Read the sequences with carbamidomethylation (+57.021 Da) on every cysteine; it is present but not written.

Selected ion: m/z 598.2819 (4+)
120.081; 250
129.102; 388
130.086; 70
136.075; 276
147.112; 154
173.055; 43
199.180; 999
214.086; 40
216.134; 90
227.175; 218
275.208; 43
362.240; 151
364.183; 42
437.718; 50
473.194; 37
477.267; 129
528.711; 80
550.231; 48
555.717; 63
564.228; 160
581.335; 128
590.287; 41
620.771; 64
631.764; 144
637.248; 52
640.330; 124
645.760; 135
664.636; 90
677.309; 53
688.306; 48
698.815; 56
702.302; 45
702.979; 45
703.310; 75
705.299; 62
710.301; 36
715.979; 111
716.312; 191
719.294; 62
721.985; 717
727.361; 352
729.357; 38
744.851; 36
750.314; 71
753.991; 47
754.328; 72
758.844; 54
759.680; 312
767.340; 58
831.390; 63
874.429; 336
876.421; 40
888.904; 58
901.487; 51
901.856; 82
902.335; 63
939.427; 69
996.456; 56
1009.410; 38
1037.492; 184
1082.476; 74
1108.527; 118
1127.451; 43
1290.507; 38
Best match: IIGDNTDKHCQAYFSYDSKK, very strong
PTMs: only the fixed ones
Precursor mass error: -1.0 ppm
Share of listed intensity explained: 73%
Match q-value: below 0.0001
Measured neutral mass: 2389.098 Da
Residues the ladder does not order: C10-Q11
Peak annotations: 120.081: immonium F | 129.102: y1-H2O | 130.086: y1-NH3 | 136.075: immonium Y | 147.112: y1 | 173.055: int. GD | 199.180: a2 | 216.134: int. SK | 227.175: b2 | 275.208: y2 | 362.240: y3 | 364.183: y6²⁺ | 437.718: y7²⁺ | 477.267: y4 | 640.330: y5 | 664.636: y16³⁺ | 677.309: b12²⁺ | 698.815: y11²⁺ | 702.979: y17³⁺ | 703.310: y17³⁺+i | 721.985: y18³⁺ | 727.361: y6 | 758.844: b13²⁺ | 759.680: y19³⁺ | 767.340: y12²⁺ | 831.390: y13²⁺ | 874.429: y7 | 888.904: y14²⁺ | 939.427: y15²⁺ | 996.456: y16²⁺ | 1037.492: y8 | 1082.476: y18²⁺ | 1108.527: y9

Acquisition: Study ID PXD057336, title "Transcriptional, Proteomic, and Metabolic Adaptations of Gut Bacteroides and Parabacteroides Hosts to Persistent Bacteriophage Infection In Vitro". Cleavage enzyme: trypsin. Spectra from Orbitrap Exploris 480, fragmentation method HCD.